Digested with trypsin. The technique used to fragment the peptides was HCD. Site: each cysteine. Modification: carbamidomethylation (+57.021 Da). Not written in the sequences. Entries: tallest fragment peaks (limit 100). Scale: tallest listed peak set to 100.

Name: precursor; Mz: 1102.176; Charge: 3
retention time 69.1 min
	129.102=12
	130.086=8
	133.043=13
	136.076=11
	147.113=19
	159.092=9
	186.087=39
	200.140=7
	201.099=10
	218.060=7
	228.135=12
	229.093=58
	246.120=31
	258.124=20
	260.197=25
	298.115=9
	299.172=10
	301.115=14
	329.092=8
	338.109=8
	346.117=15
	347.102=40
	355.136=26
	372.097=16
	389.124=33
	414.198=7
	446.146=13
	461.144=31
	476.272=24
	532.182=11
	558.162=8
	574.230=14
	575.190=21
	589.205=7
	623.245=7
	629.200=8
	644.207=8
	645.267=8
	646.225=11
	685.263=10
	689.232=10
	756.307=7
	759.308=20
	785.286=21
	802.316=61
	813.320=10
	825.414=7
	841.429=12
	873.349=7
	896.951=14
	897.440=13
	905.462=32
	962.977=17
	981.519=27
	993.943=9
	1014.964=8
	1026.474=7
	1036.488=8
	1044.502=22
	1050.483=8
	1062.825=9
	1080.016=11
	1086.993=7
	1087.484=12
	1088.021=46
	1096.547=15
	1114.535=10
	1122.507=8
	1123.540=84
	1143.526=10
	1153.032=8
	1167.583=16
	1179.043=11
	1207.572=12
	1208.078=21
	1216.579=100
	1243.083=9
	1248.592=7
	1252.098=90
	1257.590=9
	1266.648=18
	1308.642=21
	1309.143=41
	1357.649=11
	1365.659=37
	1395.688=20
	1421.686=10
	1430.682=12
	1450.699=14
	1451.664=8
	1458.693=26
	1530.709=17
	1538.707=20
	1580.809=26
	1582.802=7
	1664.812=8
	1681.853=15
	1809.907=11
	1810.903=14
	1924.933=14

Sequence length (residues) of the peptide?
It has 28 residues.

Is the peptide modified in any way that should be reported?
Yes, this peptide carries carbamylation on the N-terminus.

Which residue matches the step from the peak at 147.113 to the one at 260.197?
Peak-to-peak difference 113.084; matches leucine or isoleucine (L/I), residue mass 113.084.

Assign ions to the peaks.
129.102 y1-H2O+; 130.086 y1-NH3+; 133.043 imm C(cam); 136.076 imm Y; 147.113 y1+; 159.092 imm W; 200.140 int(NL-CO); 201.099 a2+; 218.060 int(CG); 228.135 int(NL); 229.093 b2+; 258.124 int(AW); 260.197 y2+; 299.172 int(NLA); 301.115 int(GEN); 329.092 int(CGE-H2O); 346.117 int(QCG); 347.102 int(CGE); 372.097 b3-NH3+; 389.124 b3+; 414.198 int(GENL); 446.146 b4+; 461.144 int(CGEN); 476.272 y4+; 558.162 b5-NH3+; 575.190 b5+; 689.232 b6+; 785.286 b7-NH3+; 802.316 b7+; 825.414 y6+; 841.429 y14++; 873.349 b8+; 896.951 y15-NH3++; 905.462 y15++; 962.977 y16++; 981.519 y7+; 1044.502 y17++; 1088.021 y18++; 1096.547 y8+; 1114.535 y19-H2O++; 1123.540 y19++; 1167.583 y9+; 1207.572 y20-H2O++; 1208.078 y20-H2O++ M+1; 1216.579 y20++; 1243.083 y21-H2O++; 1252.098 y21++; 1266.648 y10+; 1308.642 y22++; 1309.143 y22++ M+1; 1365.659 y23++; 1395.688 y11+; 1458.693 y25++; 1538.707 y26++; 1580.809 y13+; 1681.853 y14+; 1809.907 y15+; 1810.903 y15+ M+1; 1924.933 y16+

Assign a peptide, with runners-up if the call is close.
(+43.01)-GQCGENLAWASYDQTGKEVADRWYSEIK
Assignment confidence: almost certain
Competing matches: nothing close